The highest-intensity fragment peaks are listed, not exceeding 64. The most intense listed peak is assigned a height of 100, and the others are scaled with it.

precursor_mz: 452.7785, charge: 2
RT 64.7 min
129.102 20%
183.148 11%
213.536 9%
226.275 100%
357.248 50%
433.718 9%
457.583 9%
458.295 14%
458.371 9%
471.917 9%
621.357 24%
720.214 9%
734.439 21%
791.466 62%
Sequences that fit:
#1 LGLYTPIK	0.99
Molecular formula: C44H73N9O11
Monoisotopic mass: 903.5430 Da
Precursor error: -0.6 ppm
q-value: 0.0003
Protein: Mitochondrial substrate carrier protein (CHLRE_15g641200v5, A8JHJ5)
Protein positions: 112-119
Measured neutral mass: 903.542 Da
Residues whose order the peaks leave open: P6-K8
Fragment matches: 791.47 y7; 357.25 y3; 621.36 y5; 734.44 y6; 129.10 y1-H2O; 458.30 y4

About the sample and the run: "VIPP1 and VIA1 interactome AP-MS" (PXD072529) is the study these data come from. Species in the dataset: Synechocystis sp. PCC 6803 and Chlamydomonas reinhardtii. Sample conditions: extract: co-immunoprecipitation eluate, in-gel trypsin digest. The digesting enzyme was trypsin. How were the ions fragmented? By HCD.